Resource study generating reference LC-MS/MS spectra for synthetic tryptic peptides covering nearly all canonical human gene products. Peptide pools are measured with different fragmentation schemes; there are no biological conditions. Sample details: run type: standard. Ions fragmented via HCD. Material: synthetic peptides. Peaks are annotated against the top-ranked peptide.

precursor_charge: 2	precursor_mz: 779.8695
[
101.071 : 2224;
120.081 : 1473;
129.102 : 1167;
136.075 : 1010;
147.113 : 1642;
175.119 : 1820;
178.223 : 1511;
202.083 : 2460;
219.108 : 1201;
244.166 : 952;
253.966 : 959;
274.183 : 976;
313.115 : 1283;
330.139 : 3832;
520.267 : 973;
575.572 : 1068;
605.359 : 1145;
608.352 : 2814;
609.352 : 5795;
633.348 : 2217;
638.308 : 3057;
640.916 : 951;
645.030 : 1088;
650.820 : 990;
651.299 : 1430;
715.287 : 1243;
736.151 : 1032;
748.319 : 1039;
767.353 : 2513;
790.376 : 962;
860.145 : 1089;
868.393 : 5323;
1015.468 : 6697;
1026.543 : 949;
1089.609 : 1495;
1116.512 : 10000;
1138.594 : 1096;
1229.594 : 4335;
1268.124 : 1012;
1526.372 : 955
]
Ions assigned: 101.07 [imm. Q] | 120.08 [imm. F] | 175.12 [y1] | 202.08 [b2] | 274.18 [y2] | 313.12 [b3-NH3] | 330.14 [b3] | 638.31 [y5] | 767.35 [y6] | 868.39 [y7] | 1015.47 [y8] | 1116.51 [y9] | 1229.59 [y10]
Candidate: SNQLTFTEGC[+57.0215]FVR (0.99)
Modified residues: carbamidomethylation on C10 | Calculated mass: 1557.7246 Da | Error: -0.1 ppm | Matched intensity: 55% | Neutral mass: 1557.724 Da | Residues whose order the peaks leave open: S1-N2, G9-F11